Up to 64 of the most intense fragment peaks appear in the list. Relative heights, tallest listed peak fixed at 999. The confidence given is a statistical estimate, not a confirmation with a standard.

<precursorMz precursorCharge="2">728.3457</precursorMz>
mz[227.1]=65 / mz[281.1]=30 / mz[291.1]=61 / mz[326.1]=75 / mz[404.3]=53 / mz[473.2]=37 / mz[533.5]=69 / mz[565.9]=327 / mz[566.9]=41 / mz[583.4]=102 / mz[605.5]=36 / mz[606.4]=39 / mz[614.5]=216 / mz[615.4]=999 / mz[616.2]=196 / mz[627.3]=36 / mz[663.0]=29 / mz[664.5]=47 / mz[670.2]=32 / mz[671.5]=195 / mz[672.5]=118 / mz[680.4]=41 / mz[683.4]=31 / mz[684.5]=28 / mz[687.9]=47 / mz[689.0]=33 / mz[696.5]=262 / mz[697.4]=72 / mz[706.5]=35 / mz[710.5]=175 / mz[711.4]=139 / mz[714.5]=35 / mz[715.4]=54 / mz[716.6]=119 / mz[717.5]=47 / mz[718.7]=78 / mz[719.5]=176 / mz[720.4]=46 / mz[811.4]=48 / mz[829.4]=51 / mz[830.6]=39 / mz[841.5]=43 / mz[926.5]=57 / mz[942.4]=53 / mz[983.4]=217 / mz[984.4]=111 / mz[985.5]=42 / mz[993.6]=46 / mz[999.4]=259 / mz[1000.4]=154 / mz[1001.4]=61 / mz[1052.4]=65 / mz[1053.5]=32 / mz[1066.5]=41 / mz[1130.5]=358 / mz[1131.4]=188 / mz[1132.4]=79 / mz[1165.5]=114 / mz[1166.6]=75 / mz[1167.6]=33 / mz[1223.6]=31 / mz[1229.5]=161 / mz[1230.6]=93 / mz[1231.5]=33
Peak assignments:
615.4 → y11^2
1130.5 → y10
565.9 → y10^2
983.4 → y9
1131.4 → y10 13C
719.5 → parent-H2O^2
1229.5 → y11
1165.5 → b10
984.4 → y9 13C
1230.6 → y11 13C
326.1 → b3
1166.6 → b10 13C
227.1 → b2
1052.4 → b9
291.1 → y3
926.5 → y8
404.3 → y4
811.4 → y7
680.4 → y6
473.2 → b4
627.3 → b6-H2O
1053.5 → b9 13C
Match: ILVM[+15.9949]GDMM[+15.9949]ELGSK 0.60; else ILVM[+15.9949]GDM[+15.9949]MELGSK 0.40
Observed mass: 1454.677 Da

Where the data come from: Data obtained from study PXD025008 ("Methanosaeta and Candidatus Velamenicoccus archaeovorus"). Experimental condition: run type: fraction series; organism: Methanosaeta and Candidatus Velamenicoccus archaeovorus (enrichment culture); material: cells; medium: methanogenic medium with limonene as carbon source; extract: 10 000 S pellet (10kS cells); fraction: gel slice 01. Digestion protease: trypsin. The fragmentation method was CID, and the measurements were made on LTQ Orbitrap Velos. The fragment scans are low resolution (about ±0.5 m/z).